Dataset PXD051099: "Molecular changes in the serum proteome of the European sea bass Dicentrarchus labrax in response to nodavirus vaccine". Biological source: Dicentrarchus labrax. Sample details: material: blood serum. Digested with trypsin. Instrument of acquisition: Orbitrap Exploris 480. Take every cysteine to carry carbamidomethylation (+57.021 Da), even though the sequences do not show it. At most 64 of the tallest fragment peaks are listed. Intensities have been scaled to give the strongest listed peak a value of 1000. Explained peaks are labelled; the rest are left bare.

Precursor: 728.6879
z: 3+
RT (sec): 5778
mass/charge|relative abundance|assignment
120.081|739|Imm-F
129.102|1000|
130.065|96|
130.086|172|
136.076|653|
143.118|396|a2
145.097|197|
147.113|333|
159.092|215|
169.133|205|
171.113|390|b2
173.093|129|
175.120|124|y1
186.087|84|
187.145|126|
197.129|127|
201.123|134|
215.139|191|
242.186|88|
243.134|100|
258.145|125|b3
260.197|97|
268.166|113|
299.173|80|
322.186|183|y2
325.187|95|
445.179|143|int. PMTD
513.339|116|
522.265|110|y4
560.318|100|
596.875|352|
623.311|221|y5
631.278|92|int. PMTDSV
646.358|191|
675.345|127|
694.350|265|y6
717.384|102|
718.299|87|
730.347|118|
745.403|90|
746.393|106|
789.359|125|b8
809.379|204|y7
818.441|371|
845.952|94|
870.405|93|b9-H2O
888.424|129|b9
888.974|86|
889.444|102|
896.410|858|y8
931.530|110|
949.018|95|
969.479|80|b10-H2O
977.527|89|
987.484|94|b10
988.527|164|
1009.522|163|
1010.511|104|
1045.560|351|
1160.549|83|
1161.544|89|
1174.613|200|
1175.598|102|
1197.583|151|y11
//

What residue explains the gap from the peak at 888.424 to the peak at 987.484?
The interval measures 99.060 and matches valine (V), residue mass 99.068.

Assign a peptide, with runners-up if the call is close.
AVSPMTDSVVSTISDATAEFR
Confidence in the match: firm

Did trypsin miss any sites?
No.

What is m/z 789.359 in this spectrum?
m/z: 789.359 | Ion: b8 | Description: the first 8 residues (AVSPMTDS), charge 1+

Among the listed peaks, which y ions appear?
y1, y2, y4, y5, y6, y7, y8 and y11.